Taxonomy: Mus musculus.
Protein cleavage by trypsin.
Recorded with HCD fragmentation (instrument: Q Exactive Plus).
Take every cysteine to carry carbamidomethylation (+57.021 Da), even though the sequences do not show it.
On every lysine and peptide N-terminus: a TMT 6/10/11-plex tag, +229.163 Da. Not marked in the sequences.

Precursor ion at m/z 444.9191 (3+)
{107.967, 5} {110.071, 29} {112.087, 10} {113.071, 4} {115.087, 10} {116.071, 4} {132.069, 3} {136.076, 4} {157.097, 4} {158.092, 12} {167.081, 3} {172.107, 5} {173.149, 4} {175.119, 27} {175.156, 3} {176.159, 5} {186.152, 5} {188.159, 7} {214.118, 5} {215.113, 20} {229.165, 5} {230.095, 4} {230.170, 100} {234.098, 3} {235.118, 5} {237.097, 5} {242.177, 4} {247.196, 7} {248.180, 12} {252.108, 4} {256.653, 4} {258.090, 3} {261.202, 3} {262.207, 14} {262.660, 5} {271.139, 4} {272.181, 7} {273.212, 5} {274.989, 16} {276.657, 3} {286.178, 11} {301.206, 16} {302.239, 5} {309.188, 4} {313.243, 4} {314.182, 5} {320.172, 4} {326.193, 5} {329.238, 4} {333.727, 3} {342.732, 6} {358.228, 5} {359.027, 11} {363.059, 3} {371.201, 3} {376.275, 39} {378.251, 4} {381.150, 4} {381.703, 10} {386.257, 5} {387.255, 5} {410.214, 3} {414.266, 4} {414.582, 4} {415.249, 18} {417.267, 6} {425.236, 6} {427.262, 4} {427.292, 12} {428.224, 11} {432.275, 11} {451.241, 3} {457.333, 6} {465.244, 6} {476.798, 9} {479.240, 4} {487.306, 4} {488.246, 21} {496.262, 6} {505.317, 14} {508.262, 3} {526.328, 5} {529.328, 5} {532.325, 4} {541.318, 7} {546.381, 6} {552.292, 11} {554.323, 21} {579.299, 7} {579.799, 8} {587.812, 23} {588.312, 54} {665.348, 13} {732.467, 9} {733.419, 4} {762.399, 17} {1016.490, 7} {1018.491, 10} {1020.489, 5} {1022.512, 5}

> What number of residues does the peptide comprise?
Number of residues: 7.

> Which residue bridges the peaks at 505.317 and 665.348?
That is a gap of 160.031, so it matches cysteine (C) with carbamidomethylation (residue mass 160.031).

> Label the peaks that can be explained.
imm. R-NH3	112.087
whole tag	230.170
a1	273.212
b3++	286.178
b1	301.206
b4-NH3++	326.193
y1	376.275
y4++	381.703
a2	387.255
b2	415.249
y5-NH3++	451.241
b6++	479.240
y2-H2O	487.306
y2	505.317
y6-NH3++	508.262
b3-NH3	554.323
y3	665.348
y4	762.399

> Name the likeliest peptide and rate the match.
ANRPCEK - near certain, 99%